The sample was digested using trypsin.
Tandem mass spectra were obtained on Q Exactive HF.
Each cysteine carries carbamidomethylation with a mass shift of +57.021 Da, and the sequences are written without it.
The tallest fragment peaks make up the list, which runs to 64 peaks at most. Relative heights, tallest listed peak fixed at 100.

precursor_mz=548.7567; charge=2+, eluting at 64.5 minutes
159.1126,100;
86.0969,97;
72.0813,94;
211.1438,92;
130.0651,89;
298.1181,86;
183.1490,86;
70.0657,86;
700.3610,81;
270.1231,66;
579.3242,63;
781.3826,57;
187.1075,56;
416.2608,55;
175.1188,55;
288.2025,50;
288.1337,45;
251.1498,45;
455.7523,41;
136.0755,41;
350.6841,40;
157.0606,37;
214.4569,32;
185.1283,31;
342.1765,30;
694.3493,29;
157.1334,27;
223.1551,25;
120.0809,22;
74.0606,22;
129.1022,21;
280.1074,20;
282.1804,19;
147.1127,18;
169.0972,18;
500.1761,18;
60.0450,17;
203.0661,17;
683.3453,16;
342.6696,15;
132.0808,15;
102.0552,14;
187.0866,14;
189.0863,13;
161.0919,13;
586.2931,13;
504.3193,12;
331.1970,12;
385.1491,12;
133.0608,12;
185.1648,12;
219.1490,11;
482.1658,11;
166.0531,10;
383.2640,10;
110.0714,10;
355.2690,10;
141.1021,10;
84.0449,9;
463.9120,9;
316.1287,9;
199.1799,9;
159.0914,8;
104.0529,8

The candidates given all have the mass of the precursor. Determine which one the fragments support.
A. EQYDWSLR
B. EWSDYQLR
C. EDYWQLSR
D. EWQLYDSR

Option B. Number of matched b and y ions: 2 for A, 7 for B, 1 for C and 3 for D.

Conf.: very high, 99%
Annotation:
y1	175.1188
y2	288.2025
y3	416.2608
y4	579.3242
y5	694.3493
y6	781.3826
b2	316.1287
b2-H2O	298.1181
b3-H2O	385.1491
b4-H2O	500.1761
a1	102.0552
a2	288.1337
immonium S	60.0450
immonium E-H2O	84.0449
immonium L/I	86.0969
immonium Y	136.0755
immonium W	159.0914